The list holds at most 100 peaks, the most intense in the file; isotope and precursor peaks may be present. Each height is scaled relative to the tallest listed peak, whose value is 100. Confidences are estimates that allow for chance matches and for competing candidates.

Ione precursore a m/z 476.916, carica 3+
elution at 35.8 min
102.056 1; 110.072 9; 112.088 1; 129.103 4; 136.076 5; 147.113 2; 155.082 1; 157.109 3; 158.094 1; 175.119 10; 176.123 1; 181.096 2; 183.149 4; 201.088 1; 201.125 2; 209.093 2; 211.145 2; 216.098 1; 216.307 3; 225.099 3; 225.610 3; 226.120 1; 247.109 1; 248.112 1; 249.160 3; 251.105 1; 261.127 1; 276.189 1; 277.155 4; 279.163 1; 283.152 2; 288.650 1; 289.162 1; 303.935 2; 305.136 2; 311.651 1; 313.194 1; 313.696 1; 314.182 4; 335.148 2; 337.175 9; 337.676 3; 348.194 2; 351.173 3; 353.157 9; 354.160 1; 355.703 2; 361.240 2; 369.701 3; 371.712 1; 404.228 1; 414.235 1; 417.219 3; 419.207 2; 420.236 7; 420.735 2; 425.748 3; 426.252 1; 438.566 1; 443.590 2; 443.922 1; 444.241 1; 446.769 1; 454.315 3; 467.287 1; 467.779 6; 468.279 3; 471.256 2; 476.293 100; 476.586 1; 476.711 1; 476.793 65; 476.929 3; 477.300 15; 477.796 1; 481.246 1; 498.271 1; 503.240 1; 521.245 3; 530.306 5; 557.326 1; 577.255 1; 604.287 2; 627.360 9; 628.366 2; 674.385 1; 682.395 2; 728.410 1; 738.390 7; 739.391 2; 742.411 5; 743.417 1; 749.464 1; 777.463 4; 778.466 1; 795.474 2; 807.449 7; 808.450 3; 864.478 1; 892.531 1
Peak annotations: 175.119 y1, 289.162 y2, 417.219 y3, 530.306 y4, 627.360 y5, 314.182 y5²⁺, 355.703 y6²⁺, 807.449 y7, 404.228 y7²⁺, 225.099 b2, 353.157 b3, 225.610 b4²⁺, 521.245 b5, 261.127 b5²⁺, 311.651 b6²⁺, 157.109 y1-H2O, 158.094 y1-NH3, 335.148 b3-H2O, 503.240 b5-H2O, 604.287 b6-H2O, 351.173 b7-H2O²⁺, 110.072 imm H, 112.088 imm R-NH3, 176.123 y1 M+1, 354.160 b3 M+1, 628.366 y5 M+1, 808.450 y7 M+1
Call: HSQPATPT(-h2o)PLQNR
Confidence: moderate, 75%
Neutral mass: 1427.726 Da

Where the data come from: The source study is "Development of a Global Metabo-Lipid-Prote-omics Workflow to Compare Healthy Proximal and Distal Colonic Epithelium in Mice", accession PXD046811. The sample analysed here came from Mus musculus. Sample conditions: genotype: wild type; health: healthy. Proteins were digested with trypsin. Spectra were recorded on Q Exactive HF-X using HCD fragmentation.